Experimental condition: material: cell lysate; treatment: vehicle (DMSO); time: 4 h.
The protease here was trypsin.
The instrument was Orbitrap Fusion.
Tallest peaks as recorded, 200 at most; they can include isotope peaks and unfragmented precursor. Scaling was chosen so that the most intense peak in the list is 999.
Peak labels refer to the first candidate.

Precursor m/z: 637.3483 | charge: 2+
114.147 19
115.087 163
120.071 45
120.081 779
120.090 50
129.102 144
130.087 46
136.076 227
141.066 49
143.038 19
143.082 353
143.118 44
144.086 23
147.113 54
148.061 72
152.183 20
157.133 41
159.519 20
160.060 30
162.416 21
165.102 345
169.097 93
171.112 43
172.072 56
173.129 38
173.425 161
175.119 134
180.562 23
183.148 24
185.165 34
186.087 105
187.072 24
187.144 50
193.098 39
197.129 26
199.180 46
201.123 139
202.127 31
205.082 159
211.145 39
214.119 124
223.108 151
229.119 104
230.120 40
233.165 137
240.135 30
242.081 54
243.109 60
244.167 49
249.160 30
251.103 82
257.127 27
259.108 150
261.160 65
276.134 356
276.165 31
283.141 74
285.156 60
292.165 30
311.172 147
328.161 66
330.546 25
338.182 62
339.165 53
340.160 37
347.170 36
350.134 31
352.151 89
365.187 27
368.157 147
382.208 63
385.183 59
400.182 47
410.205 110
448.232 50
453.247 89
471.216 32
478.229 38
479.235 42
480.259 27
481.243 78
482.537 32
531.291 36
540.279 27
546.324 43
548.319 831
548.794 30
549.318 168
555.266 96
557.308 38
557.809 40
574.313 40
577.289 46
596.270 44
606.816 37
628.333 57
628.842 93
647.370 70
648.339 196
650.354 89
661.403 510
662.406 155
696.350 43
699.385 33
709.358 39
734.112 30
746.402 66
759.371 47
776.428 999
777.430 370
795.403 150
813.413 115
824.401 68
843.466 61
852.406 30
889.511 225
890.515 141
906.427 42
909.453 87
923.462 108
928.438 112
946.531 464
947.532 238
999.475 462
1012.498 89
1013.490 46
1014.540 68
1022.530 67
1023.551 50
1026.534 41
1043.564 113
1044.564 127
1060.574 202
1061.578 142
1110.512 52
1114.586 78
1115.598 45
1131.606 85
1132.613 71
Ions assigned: 115.087 (a_2), 136.076 (Imm-Y), 143.082 (b_2), 143.118 (internal GL-CO), 144.086 (b_2+i), 171.112 (internal GL), 172.072 (internal NG), 175.119 (y_1), 183.148 (internal LP-CO), 186.087 (internal AN), 201.123 (internal LD-CO), 202.127 (internal LD-CO+i), 211.145 (internal LP), 214.119 (b_3), 229.119 (internal LD), 230.120 (internal LD+i), 243.109 (internal ANG), 257.127 (internal AAN), 285.156 (internal NGL), 328.161 (b_4), 338.182 (y_2), 368.157 (b_5-NH3), 385.183 (b_5), 400.182 (internal NGLD), 480.259 (b_6-H2O), 481.243 (b_6-NH3), 531.291 (y_4-NH3), 548.319 (y_4), 549.318 (y_4+i), 557.308 (y_10-H2O(2+)), 557.809 (y_10-H2O(2+)+i), 596.270 (b_7-NH3), 661.403 (y_5), 662.406 (y_5+i), 709.358 (b_8-NH3), 776.428 (y_6), 777.430 (y_6+i), 889.511 (y_7), 890.515 (y_7+i), 946.531 (y_8), 947.532 (y_8+i), 1060.574 (y_9), 1061.578 (y_9+i), 1114.586 (y_10-NH3), 1115.598 (y_10-NH3+i), 1131.606 (y_10), 1132.613 (y_10+i)
Peptide: AAANGLDLPLYR
Confidence: near certain, 99%
Error: -0.5 ppm; Cleavages seen: 9 of 11; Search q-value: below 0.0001; Protein's organism: Enterocloster citroniae; Observed mass: 1272.682 Da; Residues the ladder does not order: P9-L10
Probably mixed in: FQADYKAVFGE/2 at m/z 637.81, with 148.061 (y_1), 205.082 (y_2), 276.134 (b_2), 347.170 (b_3), 352.151 (y_3), 650.354 (y_6), 813.413 (y_7), 923.462 (b_8), 928.438 (y_8), 999.475 (y_9)